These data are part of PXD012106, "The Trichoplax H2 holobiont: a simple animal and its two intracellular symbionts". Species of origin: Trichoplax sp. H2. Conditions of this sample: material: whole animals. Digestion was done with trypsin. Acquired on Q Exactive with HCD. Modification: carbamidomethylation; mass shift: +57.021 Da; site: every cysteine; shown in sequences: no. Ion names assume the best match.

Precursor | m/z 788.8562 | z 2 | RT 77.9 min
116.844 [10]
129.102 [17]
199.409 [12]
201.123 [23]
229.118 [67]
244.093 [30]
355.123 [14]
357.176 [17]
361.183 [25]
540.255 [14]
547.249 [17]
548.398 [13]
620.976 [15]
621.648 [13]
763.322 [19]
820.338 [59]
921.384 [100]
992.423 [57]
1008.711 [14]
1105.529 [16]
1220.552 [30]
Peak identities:
361.183 y3 +GER
547.249 y5 +AD
763.322 y7 +TD
820.338 y8 +G
921.384 y9 +T
992.423 y10 +A
1105.529 y11 +L
1220.552 y12 +D
229.118 b2 +VE
357.176 b3 +Q
201.123 a2
244.093 int(QD)
Ranking: {"VEQDLATGTDADGER": "99%"}
PTMs: none; Formula: C62H101N19O29; Error: -2.2 ppm; Explained intensity: 79%; Bonds covered: 9 of 14; Source protein: Syntaxin-binding protein 1 (TRIADDRAFT_20443, B3RPC7); Protein positions: 360-374; Measured neutral mass: 1575.698 Da; Stretches of unproven order: V1-E2, T9-D10, A11-D12, G13-R15